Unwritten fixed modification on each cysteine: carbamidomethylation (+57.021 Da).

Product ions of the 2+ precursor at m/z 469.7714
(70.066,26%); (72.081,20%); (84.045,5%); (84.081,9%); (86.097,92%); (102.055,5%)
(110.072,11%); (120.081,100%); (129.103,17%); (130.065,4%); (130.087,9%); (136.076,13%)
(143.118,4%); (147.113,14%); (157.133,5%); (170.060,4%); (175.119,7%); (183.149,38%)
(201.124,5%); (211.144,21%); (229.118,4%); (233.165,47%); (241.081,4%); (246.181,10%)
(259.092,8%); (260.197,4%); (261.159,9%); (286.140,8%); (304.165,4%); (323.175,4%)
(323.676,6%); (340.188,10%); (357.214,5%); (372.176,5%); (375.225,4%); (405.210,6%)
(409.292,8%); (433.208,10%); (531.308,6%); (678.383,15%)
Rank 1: FLFGVEVK
Est. probability: 99%
Modifications: none
Mass error: +1.0 ppm
Bonds covered: 5 of 7
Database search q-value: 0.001
Neutral mass: 937.528 Da
Order not shown by the fragments: F1-L2, G4-V5
Fragment annotation:
(70.066,26%) [unknown]; (72.081,20%) [imm. V]; (84.045,5%) [imm. E-H2O]; (84.081,9%) [imm. K-NH3]; (86.097,92%) [imm. L/I]; (102.055,5%) [imm. E]
(110.072,11%) [unknown]; (120.081,100%) [imm. F]; (129.103,17%) [y1-H2O]; (130.065,4%) [unknown]; (130.087,9%) [y1-NH3]; (136.076,13%) [unknown]
(143.118,4%) [unknown]; (147.113,14%) [y1]; (157.133,5%) [unknown]; (170.060,4%) [unknown]; (175.119,7%) [unknown]; (183.149,38%) [unknown]
(201.124,5%) [VE-CO internal]; (211.144,21%) [unknown]; (229.118,4%) [VE internal]; (233.165,47%) [a2]; (241.081,4%) [unknown]; (246.181,10%) [y2]
(259.092,8%) [unknown]; (260.197,4%) [unknown]; (261.159,9%) [b2]; (286.140,8%) [GVE internal]; (304.165,4%) [FGV internal]; (323.175,4%) [unknown]
(323.676,6%) [unknown]; (340.188,10%) [unknown]; (357.214,5%) [y3-H2O]; (372.176,5%) [unknown]; (375.225,4%) [y3]; (405.210,6%) [unknown]
(409.292,8%) [unknown]; (433.208,10%) [FGVE internal]; (531.308,6%) [y5]; (678.383,15%) [y6]

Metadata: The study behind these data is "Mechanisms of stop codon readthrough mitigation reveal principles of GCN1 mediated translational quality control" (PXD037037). Species listed for the study: Caenorhabditis elegans and Homo sapiens. The sample was digested using trypsin. Peptides were fragmented with HCD and the spectra were recorded on Q Exactive HF.